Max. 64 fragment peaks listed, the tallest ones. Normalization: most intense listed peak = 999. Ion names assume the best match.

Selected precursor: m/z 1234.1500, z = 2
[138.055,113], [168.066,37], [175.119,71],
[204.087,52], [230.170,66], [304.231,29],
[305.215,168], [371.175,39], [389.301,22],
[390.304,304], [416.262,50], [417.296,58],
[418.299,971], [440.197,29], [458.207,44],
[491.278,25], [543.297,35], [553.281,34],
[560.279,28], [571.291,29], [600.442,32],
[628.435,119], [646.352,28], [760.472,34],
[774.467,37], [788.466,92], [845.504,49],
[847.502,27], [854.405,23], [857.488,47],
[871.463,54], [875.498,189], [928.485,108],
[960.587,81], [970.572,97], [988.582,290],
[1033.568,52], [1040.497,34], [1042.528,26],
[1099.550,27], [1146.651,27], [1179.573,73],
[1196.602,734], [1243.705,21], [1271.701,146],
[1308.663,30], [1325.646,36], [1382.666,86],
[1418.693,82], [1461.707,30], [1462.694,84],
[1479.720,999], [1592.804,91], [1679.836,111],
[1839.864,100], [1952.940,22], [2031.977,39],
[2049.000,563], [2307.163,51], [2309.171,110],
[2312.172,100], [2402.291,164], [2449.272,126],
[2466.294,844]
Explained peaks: 175.119 [y1], 305.215 [whole tag], 371.175 [internal PLC(+57.02)], 390.304 [a1], 416.262 [y3], 418.299 [b1], 458.207 [internal PLC(+57.02)S], 571.291 [internal PLC(+57.02)SL], 600.442 [a3], 628.435 [b3], 646.352 [y5], 760.472 [a4], 788.466 [b4], 847.502 [a5], 857.488 [b5-H2O], 871.463 [y7], 875.498 [b5], 928.485 [y8], 960.587 [a6], 970.572 [b6-H2O], 988.582 [b6], 1042.528 [y9], 1099.550 [y10], 1179.573 [y11-NH3], 1196.602 [y11], 1243.705 [a9], 1271.701 [b9], 1325.646 [y12], 1382.666 [y13], 1461.707 [y14-H2O], 1462.694 [y14-NH3], 1479.720 [y14], 1592.804 [y15], 1679.836 [y16], 1839.864 [y17], 1952.940 [y18], 2031.977 [y19-H2O]
Leading candidate: (+304.21)-LPLC(+57.02)SLPGEPGNGPQTELQR
ID confidence: near certain
Alternatives: -
Modified residues: a TMTpro tag on the N-terminus and carbamidomethylation on C4; Monoisotopic mass: 2466.2861 Da; Precursor mass error: -0.3 ppm; Matched intensity: 66%; Backbone bonds with an ion: 16 of 19; Source protein: Ataxin 7-like 3B (Atxn7l3b, A0ABK0L834); Protein positions: 72-91; Protein's organism: Rattus norvegicus; Measured neutral mass: 2466.285 Da; Residues whose order the peaks leave open: P14-Q15, T16-E17, L18-Q19

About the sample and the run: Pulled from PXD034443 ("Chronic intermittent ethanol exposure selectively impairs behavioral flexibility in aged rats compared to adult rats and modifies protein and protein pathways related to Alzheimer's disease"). The sample was sourced from Rattus norvegicus. Conditions of this sample: material: hippocampus; time: young adult (8 weeks old at start); tmt mix: ethanol gavage and water gavage rats; fraction: 5. Enzyme: trypsin. Mass spectrometer used: Q Exactive HF.